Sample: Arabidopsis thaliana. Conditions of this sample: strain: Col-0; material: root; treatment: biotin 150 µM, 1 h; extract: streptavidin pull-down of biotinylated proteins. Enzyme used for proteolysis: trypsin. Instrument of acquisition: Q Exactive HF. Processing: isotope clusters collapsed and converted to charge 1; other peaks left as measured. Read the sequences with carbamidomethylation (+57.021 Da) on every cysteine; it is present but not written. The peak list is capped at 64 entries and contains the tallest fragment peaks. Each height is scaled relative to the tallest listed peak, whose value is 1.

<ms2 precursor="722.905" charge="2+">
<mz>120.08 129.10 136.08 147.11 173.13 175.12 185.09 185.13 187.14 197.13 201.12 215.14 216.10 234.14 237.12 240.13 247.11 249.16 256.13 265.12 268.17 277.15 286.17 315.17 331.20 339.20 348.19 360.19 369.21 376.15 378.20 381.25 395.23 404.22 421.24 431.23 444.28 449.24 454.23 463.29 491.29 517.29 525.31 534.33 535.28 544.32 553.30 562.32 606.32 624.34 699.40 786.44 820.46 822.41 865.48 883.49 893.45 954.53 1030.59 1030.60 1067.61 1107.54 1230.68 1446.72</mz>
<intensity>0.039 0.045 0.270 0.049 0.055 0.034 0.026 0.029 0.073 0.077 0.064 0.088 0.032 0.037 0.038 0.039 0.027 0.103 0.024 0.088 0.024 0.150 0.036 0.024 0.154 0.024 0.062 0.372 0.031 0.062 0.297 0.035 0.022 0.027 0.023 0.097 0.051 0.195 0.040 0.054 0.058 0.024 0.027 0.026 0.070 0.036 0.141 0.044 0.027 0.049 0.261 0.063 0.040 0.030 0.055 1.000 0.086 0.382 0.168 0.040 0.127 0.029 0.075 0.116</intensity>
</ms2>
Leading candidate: ITYLAPSPGTLPSK
Confidence in the match: high
PTMs: none
Calculated mass: 1443.7973 Da
Intensity explained: 77%
Order taken from the database: I1-T2, P8-T10
Peak annotations:
- y1-H2O, 129.10
- Imm-Y, 136.08
- y1, 147.11
- PS internal, 185.09
- LA internal, 185.13
- a2, 187.14
- b2-H2O, 197.13
- b2, 215.14
- y2, 234.14
- TY-CO internal, 237.12
- TY-H2O internal, 247.11
- YL-CO internal, 249.16
- APS internal, 256.13
- TY internal, 265.12
- YL internal, 277.15
- y3, 331.20
- YLA internal, 348.19
- b3-H2O, 360.19
- LAPS internal, 369.21
- b3, 378.20
- y4, 444.28
- TYLA internal, 449.24
- a4, 463.29
- b4, 491.29
- y11-H2O^2, 525.31
- b5-H2O, 544.32
- PSPGTL internal, 553.30
- b5, 562.32
- y7, 699.40
- y8, 786.44
- y9-H2O, 865.48
- y9, 883.49
- y10, 954.53
- y11, 1067.61
- y12, 1230.68